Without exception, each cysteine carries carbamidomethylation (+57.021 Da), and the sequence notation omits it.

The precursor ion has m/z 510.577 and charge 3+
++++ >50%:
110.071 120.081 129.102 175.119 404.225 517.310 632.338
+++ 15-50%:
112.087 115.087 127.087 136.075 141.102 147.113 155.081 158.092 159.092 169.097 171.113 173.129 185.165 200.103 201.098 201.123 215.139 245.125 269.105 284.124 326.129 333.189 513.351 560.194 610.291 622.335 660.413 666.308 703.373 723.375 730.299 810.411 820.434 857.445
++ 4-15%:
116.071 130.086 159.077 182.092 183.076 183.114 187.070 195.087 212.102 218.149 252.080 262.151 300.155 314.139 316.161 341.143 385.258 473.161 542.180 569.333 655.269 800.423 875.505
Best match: MHGM[Oxidation]SLGPADLAASR
Est. probability: 0.99
Also possible: none
PTMs: oxidation on M4; Molecular formula: C62H104N20O21S2; Cleavages seen: 13 of 14; Neutral mass: 1528.709 Da; Order taken from the database: M1-H2
Explained peaks: 110.071 [imm. H] | 112.087 [imm. R-NH3] | 127.087 [internal GP-CO] | 141.102 [internal PA-CO] | 155.081 [internal GP] | 158.092 [y1-NH3] | 159.077 [internal AS] | 169.097 [internal PA] | 171.113 [internal LG] | 173.129 [internal SL-CO] | 175.119 [y1] | 183.114 [internal SL-H2O] | 187.070 [internal AD] | 195.087 [internal HG] | 201.123 [internal SL] | 245.125 [y2-NH3] | 262.151 [y2] | 269.105 [b2] | 284.124 [internal PAD] | 300.155 [internal ADL] | 316.161 [y3-NH3] | 326.129 [b3] | 333.189 [y3] | 341.143 [internal GPAD] | 404.225 [y4] | 473.161 [b4] | 517.310 [y5] | 542.180 [b5-H2O] | 560.194 [b5] | 632.338 [y6] | 655.269 [b6-H2O] | 703.373 [y7] | 730.299 [b7] | 800.423 [y8] | 857.445 [y9]

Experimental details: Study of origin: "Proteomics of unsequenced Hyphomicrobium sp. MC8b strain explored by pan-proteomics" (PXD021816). Biological source: Hyphomicrobium sp. MC8b. Enzyme: trypsin. The instrument was Q Exactive HF.